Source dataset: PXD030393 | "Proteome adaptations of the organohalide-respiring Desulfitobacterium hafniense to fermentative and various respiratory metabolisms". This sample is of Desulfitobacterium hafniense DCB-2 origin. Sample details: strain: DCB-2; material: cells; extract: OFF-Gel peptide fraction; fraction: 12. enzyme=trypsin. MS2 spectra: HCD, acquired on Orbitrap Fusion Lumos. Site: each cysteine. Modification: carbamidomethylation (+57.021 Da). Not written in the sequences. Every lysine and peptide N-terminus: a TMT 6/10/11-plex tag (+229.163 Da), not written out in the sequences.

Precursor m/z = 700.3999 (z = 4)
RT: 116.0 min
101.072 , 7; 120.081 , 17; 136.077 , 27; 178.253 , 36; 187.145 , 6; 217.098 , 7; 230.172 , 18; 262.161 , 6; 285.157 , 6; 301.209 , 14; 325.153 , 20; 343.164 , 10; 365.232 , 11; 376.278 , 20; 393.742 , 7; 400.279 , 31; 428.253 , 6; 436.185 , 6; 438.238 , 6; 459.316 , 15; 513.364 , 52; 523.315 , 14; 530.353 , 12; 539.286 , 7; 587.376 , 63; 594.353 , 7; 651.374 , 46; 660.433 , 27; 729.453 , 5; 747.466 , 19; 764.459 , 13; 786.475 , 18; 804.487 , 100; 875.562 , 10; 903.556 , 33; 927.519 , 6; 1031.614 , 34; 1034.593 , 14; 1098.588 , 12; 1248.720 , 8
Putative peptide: AVIFSGVQPSGTITLGNYLGAM(+15.99)K
Match confidence: secure, 99%
Other candidates: none
Monoisotopic mass: 2797.5454 Da | Mass error: +9.0 ppm | Explained intensity: 86% | Bonds covered: 15 of 22 | Organism: Desulfitobacterium hafniense | Precursor neutral mass: 2797.570 Da | Residues the ladder does not order: P9-L15, G16-N17
What each peak is:
m/z 376.278: y_1+
m/z 523.315: y_2+
m/z 262.161: y_2++
m/z 594.353: y_3+
m/z 651.374: y_4+
m/z 764.459: y_5+
m/z 927.519: y_6+
m/z 1098.588: y_8+
m/z 301.209: b_1+
m/z 400.279: b_2+
m/z 513.364: b_3+
m/z 660.433: b_4+
m/z 747.466: b_5+
m/z 804.487: b_6+
m/z 903.556: b_7+
m/z 1031.614: b_8+
m/z 459.316: y_2-CH4SO+
m/z 530.353: y_3-CH4SO+
m/z 587.376: y_4-CH4SO+
m/z 1034.593: y_8-CH4SO+
m/z 1248.720: y_10-CH4SO+
m/z 729.453: b_5-H2O+
m/z 786.475: b_6-H2O+
m/z 875.562: a_7+
m/z 285.157: int. GVQ
m/z 343.164: int. PSGT
m/z 101.072: Imm-Q
m/z 120.081: Imm-F
m/z 136.077: Imm-Y
m/z 230.172: intact tag